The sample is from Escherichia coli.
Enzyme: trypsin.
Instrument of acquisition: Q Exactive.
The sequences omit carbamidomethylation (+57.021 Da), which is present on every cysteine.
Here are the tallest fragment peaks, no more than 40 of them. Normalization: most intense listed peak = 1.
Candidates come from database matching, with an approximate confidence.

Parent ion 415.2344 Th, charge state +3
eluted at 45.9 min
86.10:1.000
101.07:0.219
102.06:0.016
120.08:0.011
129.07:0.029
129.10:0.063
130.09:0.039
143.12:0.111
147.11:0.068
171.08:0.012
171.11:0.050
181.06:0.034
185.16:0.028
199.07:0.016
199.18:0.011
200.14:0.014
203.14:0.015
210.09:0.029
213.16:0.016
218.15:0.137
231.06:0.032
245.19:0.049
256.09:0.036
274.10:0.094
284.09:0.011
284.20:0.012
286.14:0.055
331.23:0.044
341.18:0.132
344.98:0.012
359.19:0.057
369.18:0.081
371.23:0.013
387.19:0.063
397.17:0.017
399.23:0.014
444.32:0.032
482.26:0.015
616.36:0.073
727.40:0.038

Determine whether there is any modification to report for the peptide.
No, there is none to report.

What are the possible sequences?
ESGIIQGDLIAK 0.99

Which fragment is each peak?
86.10 immonium L/I, 101.07 immonium Q, 102.06 a1, 129.10 y1-H2O, 130.09 y1-NH3, 143.12 int GI-CO, 147.11 y1, 171.11 int GI, 199.07 b2-H2O, 200.14 y2-H2O, 218.15 y2, 256.09 b3-H2O, 274.10 b3, 284.20 int GII, 286.14 int GDL, 331.23 y3, 359.19 a4, 369.18 b4-H2O, 371.23 int SGII, 387.19 b4, 399.23 int GDLI, 444.32 y4, 482.26 b5-H2O, 616.36 y6, 727.40 y7-NH3

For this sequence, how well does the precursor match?
theoretical_mz=415.2346; error=-0.5 ppm.

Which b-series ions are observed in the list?
b3 and b4.

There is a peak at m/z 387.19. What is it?
The signal at m/z 387.19 corresponds to b4, namely the first 4 residues (ESGI), charge 1+.